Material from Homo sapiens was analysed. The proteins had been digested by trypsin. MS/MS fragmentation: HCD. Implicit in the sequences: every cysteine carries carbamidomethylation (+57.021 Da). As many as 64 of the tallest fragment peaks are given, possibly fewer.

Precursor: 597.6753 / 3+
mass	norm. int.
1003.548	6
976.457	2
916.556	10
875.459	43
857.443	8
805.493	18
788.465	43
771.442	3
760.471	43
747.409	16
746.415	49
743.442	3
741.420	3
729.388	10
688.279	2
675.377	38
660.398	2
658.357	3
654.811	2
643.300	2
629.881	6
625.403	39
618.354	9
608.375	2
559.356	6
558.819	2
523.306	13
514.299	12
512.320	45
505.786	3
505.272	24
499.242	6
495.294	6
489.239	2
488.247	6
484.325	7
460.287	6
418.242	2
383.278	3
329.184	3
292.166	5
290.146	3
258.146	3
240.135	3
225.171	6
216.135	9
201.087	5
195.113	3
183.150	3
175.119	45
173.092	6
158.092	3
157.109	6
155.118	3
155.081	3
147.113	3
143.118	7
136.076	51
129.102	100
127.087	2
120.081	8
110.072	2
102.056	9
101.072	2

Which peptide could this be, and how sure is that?
* RLIELYKEAGISKDR | near certain, 99%

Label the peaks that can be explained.
y1 175.119, y2 290.146, y3 418.242, y4 505.272, y5 618.354, y6 675.377, y7 746.415, y8 875.459, y9 1003.548, b3 383.278, b4 512.320, b5 625.403, b6 788.465, b7 916.556, b8 2+ 523.306, b9 2+ 558.819, y1-H2O 157.109, y1-NH3 158.092, y4-NH3 488.247, y6-NH3 658.357, y6-H2O 2+ 329.184, y7-NH3 729.388, y8-H2O 857.443, b2-NH3 2+ 127.087, b4-NH3 495.294, b5-NH3 608.375, b6-NH3 771.442, b8-H2O 2+ 514.299, a4 484.325, a6 760.471, EA-CO internal 173.092, EA internal 201.087, SK internal 216.135, KE-H2O internal 240.135, KE internal 258.146, YK internal 292.166, immonium E 102.056, immonium Y 136.076

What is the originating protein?
Transaldolase (TALDO1, P37837), residues 124 to 138.

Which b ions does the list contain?
b3, b4, b5, b6, b7, b8 and b9.

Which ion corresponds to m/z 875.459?
What appears at m/z 875.459 is y8, namely the last 8 residues (EAGISKDR), charge 1+.

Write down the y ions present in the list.
y1, y2, y3, y4, y5, y6, y7, y8 and y9.